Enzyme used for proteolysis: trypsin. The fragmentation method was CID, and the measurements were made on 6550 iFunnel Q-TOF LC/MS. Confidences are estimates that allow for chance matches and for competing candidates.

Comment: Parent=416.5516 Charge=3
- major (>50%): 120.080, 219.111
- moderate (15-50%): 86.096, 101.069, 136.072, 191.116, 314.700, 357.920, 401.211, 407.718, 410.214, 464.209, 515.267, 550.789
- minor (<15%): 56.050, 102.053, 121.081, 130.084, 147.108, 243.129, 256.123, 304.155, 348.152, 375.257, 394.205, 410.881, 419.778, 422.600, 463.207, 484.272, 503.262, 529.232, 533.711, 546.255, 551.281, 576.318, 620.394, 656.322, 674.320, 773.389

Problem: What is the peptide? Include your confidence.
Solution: FAELIQDFHK (firm, 99%)

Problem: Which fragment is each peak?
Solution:
ion	m/z
imm. L/I	86.096
imm. Q	101.069
imm. E	102.053
imm. F	120.080
y1-NH3	130.084
a2	191.116
b2	219.111
b3	348.152
y6(2+)	394.205
ELIQ internal	484.272
y8(2+)	515.267
y4-NH3	529.232
y9(2+)	550.789
y5	674.320

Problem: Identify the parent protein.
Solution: NAB domain-containing protein (L484_012068, W9SEL6, Morus notabilis), residues 60 to 69.

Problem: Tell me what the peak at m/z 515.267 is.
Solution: m/z 515.267 is identified as y8(2+), representing the last 8 residues (ELIQDFHK), charge 2+.

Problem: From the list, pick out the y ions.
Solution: y5, y6, y8 and y9.

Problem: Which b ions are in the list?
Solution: b2 and b3.